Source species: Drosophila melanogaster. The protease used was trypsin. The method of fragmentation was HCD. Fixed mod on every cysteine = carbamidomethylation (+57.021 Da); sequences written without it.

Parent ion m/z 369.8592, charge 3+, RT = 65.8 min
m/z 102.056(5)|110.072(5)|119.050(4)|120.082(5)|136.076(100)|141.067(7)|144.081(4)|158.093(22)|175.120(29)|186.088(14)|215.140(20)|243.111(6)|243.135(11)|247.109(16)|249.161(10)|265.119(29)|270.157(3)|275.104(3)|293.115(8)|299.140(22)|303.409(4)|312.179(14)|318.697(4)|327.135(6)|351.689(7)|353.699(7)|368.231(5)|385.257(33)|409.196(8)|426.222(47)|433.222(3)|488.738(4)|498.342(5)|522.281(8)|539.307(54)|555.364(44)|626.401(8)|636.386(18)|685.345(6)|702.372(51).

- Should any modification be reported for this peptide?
  No, nothing to report.

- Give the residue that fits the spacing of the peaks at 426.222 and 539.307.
  The observed gap, 113.085, agrees with the residue mass of leucine or isoleucine (L/I), 113.084.

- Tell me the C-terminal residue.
  Residue: arginine (R).

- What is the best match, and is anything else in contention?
  IEYYINHR
Confidence: almost certain, 99%

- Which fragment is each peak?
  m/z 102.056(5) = immonium E|110.072(5) = immonium H|119.050(4) = ?|120.082(5) = ?|136.076(100) = immonium Y|141.067(7) = ?|144.081(4) = ?|158.093(22) = y1-NH3|175.120(29) = y1|186.088(14) = ?|215.140(20) = a2|243.111(6) = ?|243.135(11) = b2|247.109(16) = ?|249.161(10) = ?|265.119(29) = int EY-CO|270.157(3) = y4++|275.104(3) = int EY-H2O|293.115(8) = int EY|299.140(22) = int YY-CO|303.409(4) = ?|312.179(14) = y2|318.697(4) = ?|327.135(6) = int YY|351.689(7) = y5++|353.699(7) = ?|368.231(5) = ?|385.257(33) = ?|409.196(8) = y3-NH3|426.222(47) = y3|433.222(3) = y6++|488.738(4) = y7-H2O++|498.342(5) = ?|522.281(8) = y4-NH3|539.307(54) = y4|555.364(44) = ?|626.401(8) = ?|636.386(18) = ?|685.345(6) = y5-NH3|702.372(51) = y5.
Another precursor seems to contribute: NAGLPIR, charge 2, m/z 370.73; its peaks: 186.088: b2, 243.111: b3, 385.257: y3, 498.342: y4, 555.364: y5, 626.401: y6